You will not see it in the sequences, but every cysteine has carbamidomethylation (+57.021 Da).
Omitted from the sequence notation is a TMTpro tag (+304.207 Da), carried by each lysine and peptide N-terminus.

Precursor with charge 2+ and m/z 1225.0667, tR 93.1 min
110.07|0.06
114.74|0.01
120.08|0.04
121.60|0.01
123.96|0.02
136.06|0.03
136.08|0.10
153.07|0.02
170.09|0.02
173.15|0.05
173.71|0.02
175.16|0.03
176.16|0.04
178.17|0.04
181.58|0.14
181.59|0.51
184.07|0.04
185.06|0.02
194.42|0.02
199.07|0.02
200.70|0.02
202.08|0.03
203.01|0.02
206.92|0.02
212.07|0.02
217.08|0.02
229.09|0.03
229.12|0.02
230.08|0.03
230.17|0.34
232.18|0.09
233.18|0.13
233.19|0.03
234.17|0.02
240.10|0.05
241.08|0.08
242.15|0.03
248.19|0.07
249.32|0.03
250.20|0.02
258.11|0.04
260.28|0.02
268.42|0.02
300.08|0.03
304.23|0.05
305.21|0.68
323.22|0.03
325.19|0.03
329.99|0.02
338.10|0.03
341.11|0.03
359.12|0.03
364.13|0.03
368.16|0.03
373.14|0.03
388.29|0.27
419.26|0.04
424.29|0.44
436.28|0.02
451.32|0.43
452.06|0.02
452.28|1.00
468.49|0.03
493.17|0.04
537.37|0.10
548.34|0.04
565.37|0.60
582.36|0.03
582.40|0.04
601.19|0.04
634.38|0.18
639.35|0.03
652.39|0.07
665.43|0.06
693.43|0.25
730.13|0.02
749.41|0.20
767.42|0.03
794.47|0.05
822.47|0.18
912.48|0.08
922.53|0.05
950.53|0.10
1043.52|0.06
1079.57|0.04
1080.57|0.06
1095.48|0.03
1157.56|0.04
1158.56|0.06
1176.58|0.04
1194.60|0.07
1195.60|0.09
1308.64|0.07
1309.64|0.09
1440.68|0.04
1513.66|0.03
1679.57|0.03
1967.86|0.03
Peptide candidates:
1) FIQEQEDNMYDS[+79.9663]NK | 99%
Formula: C90[13C]14H160N21[15N]4O38PS
Precursor error: +0.9 ppm
Explained intensity: 62%
Bonds covered: 9 of 13
Protein: Uncharacterized protein (PF3D7_0912000, Q8I332)
Protein positions: 189-202
Organism: Plasmodium falciparum
Order not shown by the fragments: M9-N13
Peak assignments:
120.08,F immonium
136.08,Y immonium
202.08,int DN-CO
230.08,int DN
240.10,int QE-H2O
242.15,int IQ
258.11,int QE
305.21,whole tag
341.11,int EDN-H2O
359.12,int EDN
373.14,int QED
424.29,a(1)
451.32,y(1)
452.28,b(1)
537.37,a(2)
548.34,y(2)-NH3
565.37,b(2)
634.38,y(3)-H3PO4
665.43,a(3)
693.43,b(3)
749.41,y(4)-H3PO4
794.47,a(4)
822.47,b(4)
912.48,y(5)-H3PO4
922.53,a(5)
950.53,b(5)
1043.52,y(6)-H3PO4
1079.57,b(6)
1157.56,y(7)-H3PO4
1176.58,b(7)-H2O
1194.60,b(7)
1195.60,b(7) isotope
1308.64,b(8)
1309.64,b(8) isotope

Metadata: Biological source: Plasmodium falciparum 3D7. Conditions of this sample: strain: 3D7; material: schizonts; treatment: compound 2 for 2 h then washout for 15 min; extract: phosphopeptides (SMOAC TiO2 and Fe-NTA), high pH reversed-phase fraction; tmt mix: PKG-GFP control, pkg T695A and pkg T695E lines (rapamycin treated), 3 biological x 2 technical replicates; fraction: 4. Proteolysis was carried out with trypsin. The peptide ions were fragmented by HCD; the mass spectrometer was Orbitrap Eclipse.